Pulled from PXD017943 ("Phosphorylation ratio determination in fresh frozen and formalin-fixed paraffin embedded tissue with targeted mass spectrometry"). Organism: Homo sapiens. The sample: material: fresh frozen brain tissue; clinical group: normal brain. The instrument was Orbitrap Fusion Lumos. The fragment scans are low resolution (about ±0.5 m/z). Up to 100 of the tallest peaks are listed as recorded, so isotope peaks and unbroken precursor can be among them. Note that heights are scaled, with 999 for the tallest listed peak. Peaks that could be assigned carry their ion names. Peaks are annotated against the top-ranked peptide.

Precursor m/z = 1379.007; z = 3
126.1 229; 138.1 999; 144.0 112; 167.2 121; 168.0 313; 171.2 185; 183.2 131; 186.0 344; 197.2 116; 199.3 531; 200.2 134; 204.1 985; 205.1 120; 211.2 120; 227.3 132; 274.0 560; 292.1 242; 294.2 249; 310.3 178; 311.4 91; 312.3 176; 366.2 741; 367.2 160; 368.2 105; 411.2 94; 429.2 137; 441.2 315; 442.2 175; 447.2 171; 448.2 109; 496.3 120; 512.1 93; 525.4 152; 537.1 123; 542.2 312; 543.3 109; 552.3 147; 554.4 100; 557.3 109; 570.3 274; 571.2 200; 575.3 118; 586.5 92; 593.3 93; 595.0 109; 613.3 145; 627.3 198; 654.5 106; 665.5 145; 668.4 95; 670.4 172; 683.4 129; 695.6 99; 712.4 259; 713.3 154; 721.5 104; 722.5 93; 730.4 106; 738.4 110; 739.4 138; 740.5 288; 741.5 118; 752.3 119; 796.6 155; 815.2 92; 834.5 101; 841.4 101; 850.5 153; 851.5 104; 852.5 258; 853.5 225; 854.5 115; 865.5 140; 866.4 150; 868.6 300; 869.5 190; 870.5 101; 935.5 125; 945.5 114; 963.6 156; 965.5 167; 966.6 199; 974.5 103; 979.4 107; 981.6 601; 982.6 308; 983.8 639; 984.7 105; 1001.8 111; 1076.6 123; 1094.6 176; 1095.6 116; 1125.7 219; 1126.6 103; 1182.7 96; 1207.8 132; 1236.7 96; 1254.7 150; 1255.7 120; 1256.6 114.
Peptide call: unidentified